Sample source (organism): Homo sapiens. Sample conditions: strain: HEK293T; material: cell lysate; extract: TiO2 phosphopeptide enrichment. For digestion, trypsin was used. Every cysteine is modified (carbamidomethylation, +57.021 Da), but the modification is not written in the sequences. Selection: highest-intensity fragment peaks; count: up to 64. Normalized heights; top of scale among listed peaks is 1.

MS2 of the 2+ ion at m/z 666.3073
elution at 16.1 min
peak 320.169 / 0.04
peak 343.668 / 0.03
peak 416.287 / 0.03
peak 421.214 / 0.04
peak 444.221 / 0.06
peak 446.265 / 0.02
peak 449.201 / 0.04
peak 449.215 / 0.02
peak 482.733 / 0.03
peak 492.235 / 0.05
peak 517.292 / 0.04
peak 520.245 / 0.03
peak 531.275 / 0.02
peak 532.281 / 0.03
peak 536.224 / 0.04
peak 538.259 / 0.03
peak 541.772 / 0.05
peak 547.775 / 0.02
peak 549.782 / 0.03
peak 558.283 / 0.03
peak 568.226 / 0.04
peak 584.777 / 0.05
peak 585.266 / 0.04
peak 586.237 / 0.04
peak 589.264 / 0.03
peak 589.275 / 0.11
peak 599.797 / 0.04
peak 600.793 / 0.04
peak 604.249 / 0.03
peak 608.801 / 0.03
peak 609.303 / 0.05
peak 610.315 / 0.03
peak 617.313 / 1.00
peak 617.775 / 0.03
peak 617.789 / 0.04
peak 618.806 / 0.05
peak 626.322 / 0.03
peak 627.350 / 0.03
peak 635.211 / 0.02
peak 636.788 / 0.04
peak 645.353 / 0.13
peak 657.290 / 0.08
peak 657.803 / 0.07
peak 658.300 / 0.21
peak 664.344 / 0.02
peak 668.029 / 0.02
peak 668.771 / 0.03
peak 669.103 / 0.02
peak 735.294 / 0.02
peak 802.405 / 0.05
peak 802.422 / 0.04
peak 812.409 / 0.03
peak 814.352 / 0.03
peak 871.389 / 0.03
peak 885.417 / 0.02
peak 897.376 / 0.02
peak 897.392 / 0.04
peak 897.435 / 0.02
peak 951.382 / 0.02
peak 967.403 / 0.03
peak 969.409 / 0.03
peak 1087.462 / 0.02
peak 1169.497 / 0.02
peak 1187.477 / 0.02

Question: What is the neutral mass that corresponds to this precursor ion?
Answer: 1330.600 Da [(m/z − 1.00728) × 2].

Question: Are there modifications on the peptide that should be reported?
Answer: Affirmative: phosphorylation on S5.

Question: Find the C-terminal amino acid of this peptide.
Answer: Lysine (K)

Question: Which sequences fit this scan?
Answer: YREAS[+79.9663]PLSSNK
Confidence: 99%

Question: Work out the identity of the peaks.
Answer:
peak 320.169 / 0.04 [b2]
peak 343.668 / 0.03 [b6-98^2]
peak 416.287 / 0.03 [?]
peak 421.214 / 0.04 [a3]
peak 444.221 / 0.06 [?]
peak 446.265 / 0.02 [?]
peak 449.201 / 0.04 [b7^2]
peak 449.215 / 0.02 [b3]
peak 482.733 / 0.03 [?]
peak 492.235 / 0.05 [?]
peak 517.292 / 0.04 [?]
peak 520.245 / 0.03 [b4]
peak 531.275 / 0.02 [y5-17]
peak 532.281 / 0.03 [?]
peak 536.224 / 0.04 [b9^2]
peak 538.259 / 0.03 [?]
peak 541.772 / 0.05 [?]
peak 547.775 / 0.02 [?]
peak 549.782 / 0.03 [?]
peak 558.283 / 0.03 [?]
peak 568.226 / 0.04 [?]
peak 584.777 / 0.05 [y10^2]
peak 585.266 / 0.04 [?]
peak 586.237 / 0.04 [?]
peak 589.264 / 0.03 [?]
peak 589.275 / 0.11 [b5-98]
peak 599.797 / 0.04 [?]
peak 600.793 / 0.04 [?]
peak 604.249 / 0.03 [?]
peak 608.801 / 0.03 [?]
peak 609.303 / 0.05 [?]
peak 610.315 / 0.03 [?]
peak 617.313 / 1.00 [prec-98^2]
peak 617.775 / 0.03 [?]
peak 617.789 / 0.04 [?]
peak 618.806 / 0.05 [?]
peak 626.322 / 0.03 [?]
peak 627.350 / 0.03 [y6-18]
peak 635.211 / 0.02 [?]
peak 636.788 / 0.04 [?]
peak 645.353 / 0.13 [y6]
peak 657.290 / 0.08 [prec-18^2]
peak 657.803 / 0.07 [?]
peak 658.300 / 0.21 [?]
peak 664.344 / 0.02 [?]
peak 668.029 / 0.02 [?]
peak 668.771 / 0.03 [?]
peak 669.103 / 0.02 [?]
peak 735.294 / 0.02 [?]
peak 802.405 / 0.05 [?]
peak 802.422 / 0.04 [?]
peak 812.409 / 0.03 [?]
peak 814.352 / 0.03 [?]
peak 871.389 / 0.03 [?]
peak 885.417 / 0.02 [?]
peak 897.376 / 0.02 [?]
peak 897.392 / 0.04 [b7]
peak 897.435 / 0.02 [?]
peak 951.382 / 0.02 [?]
peak 967.403 / 0.03 [b8-17]
peak 969.409 / 0.03 [?]
peak 1087.462 / 0.02 [?]
peak 1169.497 / 0.02 [?]
peak 1187.477 / 0.02 [?]